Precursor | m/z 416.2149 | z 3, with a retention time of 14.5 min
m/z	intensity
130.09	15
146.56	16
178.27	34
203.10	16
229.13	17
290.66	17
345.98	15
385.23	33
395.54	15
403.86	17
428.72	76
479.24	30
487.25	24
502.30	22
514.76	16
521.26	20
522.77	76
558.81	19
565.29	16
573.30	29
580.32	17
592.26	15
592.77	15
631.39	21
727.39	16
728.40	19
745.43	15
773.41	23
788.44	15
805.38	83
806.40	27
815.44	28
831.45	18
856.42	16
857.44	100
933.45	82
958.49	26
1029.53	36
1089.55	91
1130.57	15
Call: TTATEFHQRR
Confidence: 99%
Alternative assignments: none close
Calculated mass: 1245.6214 Da | Mass error: +1.2 ppm | Bonds covered: 9 of 9 | Protein match: DNA repair protein RAD51 homolog 1 (RAD51, Q06609) | Residues: 87-96
Peak identities: 203.10 -> b2, 290.66 -> z4 2+, 428.72 -> z6 2+, 479.24 -> z7 2+, 487.25 -> y7 2+, 514.76 -> z8 2+, 521.26 -> c5, 522.77 -> y8 2+, 565.29 -> z9 2+, 573.30 -> y9 2+, 580.32 -> z4, 727.39 -> z5, 728.40 -> z5+H, 805.38 -> c7, 856.42 -> z6, 857.44 -> z6+H, 933.45 -> c8, 958.49 -> z7+H, 1029.53 -> z8+H, 1089.55 -> c9, 1130.57 -> z9+H

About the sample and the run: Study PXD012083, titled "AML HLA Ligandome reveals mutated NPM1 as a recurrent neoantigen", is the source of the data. Sample: Homo sapiens. Experimental condition: clinical group: acute myeloid leukemia; extract: HLA-bound peptides (immunoprecipitation). There was no protease digestion in this experiment. The experiment used EThcD for fragmentation.